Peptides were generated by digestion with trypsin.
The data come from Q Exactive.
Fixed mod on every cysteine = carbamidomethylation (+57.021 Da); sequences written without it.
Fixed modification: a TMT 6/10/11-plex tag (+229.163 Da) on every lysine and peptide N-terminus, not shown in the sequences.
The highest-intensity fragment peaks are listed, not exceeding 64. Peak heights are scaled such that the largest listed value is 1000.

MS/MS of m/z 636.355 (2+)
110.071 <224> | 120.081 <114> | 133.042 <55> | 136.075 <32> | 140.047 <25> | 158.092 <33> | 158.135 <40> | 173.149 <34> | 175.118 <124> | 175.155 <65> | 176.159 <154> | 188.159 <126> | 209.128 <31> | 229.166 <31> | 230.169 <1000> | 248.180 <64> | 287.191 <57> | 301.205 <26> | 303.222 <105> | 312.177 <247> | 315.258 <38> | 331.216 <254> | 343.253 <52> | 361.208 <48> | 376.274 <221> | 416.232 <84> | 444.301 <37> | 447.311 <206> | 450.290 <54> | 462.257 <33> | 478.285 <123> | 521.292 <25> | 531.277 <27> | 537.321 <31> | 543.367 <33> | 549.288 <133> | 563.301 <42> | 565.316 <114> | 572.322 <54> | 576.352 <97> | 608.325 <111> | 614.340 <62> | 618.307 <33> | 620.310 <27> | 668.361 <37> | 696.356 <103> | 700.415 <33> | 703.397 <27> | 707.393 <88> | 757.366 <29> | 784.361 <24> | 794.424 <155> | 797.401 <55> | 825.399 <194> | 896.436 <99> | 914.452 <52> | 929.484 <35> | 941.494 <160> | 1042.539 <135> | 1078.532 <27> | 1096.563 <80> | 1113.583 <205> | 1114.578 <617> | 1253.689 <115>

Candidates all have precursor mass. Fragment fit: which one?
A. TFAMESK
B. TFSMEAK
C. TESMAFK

Option B.

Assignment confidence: firm
Peaks accounted for:
imm(F): 120.081
cleaved tag: 230.169
a1+: 303.222
b1+: 331.216
y1+: 376.274
y2+: 447.311
a2+: 450.290
b2+: 478.285
a3+: 537.321
b3+: 565.316
y3+: 576.352
a4+: 668.361
b4+: 696.356
y4+: 707.393
y5+: 794.424
a5+: 797.401
b5+: 825.399
b6+: 896.436
y6+: 941.494